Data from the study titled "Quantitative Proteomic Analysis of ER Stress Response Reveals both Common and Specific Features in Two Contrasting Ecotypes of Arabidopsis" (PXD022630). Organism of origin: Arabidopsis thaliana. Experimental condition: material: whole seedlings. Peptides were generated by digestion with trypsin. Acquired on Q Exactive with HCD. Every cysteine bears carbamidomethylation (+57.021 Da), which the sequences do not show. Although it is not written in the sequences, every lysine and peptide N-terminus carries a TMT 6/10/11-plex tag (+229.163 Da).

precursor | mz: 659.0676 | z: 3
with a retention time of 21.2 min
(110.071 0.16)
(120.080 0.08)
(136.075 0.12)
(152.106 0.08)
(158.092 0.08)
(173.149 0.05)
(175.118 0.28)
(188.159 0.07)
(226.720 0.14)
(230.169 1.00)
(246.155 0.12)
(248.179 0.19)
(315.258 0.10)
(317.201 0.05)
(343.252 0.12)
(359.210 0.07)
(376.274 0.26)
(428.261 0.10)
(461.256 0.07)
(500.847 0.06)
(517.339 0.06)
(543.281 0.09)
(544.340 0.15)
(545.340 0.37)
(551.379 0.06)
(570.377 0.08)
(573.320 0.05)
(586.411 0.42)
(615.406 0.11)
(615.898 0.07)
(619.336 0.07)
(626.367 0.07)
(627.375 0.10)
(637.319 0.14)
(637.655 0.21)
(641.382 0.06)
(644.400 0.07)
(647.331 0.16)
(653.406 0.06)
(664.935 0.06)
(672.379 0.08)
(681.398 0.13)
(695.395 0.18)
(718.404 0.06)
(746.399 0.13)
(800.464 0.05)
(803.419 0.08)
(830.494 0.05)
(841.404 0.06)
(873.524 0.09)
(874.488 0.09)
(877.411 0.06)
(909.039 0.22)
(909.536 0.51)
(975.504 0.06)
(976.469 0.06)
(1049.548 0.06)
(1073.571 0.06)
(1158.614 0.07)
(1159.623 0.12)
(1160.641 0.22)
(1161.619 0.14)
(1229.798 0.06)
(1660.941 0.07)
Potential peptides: {"SGSWVGATGKPLK": "confident, 99%"}
Molecular formula: C82[13C]12H154N19[15N]3O23; Intensity explained: 36%; Neutral mass: 1974.181 Da; Stretches of unproven order: G2-S3, G9-K10, P11-L12
Annotated peaks: 230.17 is tag ion, 317.20 is b1, 376.27 is y1, 461.26 is b3, 500.85 is y5^2, 551.38 is y6^2, 586.41 is y3, 615.41 is y8^2, 615.90 is y8^2 iso1, 619.34 is a4, 647.33 is b4, 664.94 is y9^2, 695.40 is b10^2, 718.40 is a5, 746.40 is b5, 800.46 is b12^2, 803.42 is b6, 975.50 is b8, 1229.80 is y8